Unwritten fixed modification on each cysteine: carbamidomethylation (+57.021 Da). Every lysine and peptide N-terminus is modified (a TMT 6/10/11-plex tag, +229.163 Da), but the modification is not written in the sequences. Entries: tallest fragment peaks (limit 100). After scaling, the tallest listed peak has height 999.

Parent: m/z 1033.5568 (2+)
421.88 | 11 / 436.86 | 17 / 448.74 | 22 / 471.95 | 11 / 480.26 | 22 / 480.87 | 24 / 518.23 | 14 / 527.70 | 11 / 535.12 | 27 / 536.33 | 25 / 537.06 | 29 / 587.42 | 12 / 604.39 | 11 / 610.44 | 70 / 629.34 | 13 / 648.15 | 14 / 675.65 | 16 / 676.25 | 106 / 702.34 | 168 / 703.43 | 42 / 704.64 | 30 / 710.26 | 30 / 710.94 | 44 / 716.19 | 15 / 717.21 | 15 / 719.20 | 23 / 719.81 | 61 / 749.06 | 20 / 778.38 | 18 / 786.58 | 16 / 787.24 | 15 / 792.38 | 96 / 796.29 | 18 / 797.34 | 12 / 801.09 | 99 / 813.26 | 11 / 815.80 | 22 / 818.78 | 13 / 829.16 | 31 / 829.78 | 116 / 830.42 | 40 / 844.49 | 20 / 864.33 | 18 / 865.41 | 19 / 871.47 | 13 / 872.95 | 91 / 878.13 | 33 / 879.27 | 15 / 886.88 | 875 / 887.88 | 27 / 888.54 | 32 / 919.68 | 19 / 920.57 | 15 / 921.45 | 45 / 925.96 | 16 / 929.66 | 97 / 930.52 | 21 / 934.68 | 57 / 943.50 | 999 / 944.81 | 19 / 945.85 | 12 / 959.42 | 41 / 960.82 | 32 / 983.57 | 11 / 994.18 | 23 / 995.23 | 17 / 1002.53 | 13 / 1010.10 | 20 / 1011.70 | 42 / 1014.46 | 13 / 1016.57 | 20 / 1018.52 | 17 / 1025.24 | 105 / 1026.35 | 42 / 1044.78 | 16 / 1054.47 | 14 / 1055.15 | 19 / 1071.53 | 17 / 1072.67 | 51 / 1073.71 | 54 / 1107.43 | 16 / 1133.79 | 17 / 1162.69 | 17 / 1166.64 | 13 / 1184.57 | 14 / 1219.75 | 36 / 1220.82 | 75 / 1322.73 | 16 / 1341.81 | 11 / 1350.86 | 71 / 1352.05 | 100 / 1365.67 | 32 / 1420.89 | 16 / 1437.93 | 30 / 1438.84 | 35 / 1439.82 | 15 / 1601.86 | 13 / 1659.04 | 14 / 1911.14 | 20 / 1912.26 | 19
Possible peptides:
- KDLGSIFMSYGNIY (0.99)
Modified residues: only the fixed ones
Molecular formula: C90[13C]8H150N18[15N]2O26S
Calculated mass: 2065.0960 Da
Precursor error: +1.5 ppm
Neutral mass: 2065.099 Da
Specificity: one end was not made by the enzyme
Stretches of unproven order: K1-D2, L3-S5
Labelled peaks:
702.34,b2
959.42,b5
1072.67,b6
1219.75,b7
1350.86,b8
676.25,b8++
1437.93,b9
801.09,b10++
829.78,b11++
886.88,b12++
943.50,b13++
830.42,y7-NH3
844.49,a4
792.38,b10-NH3++ or b10-H2O++
703.43,b2 isotope

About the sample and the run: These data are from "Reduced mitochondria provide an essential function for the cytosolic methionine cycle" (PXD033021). Taxonomy: Paratrimastix pyriformis. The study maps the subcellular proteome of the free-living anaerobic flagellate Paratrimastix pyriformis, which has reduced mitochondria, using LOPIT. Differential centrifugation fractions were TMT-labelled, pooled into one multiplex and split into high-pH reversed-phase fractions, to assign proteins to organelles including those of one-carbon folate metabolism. Sample conditions: material: cells; tmt channels: differential centrifugation subcellular fractions (LOPIT). Protease: trypsin. Instrument: Orbitrap Fusion, CID. The fragment scans are low resolution (about ±0.5 m/z).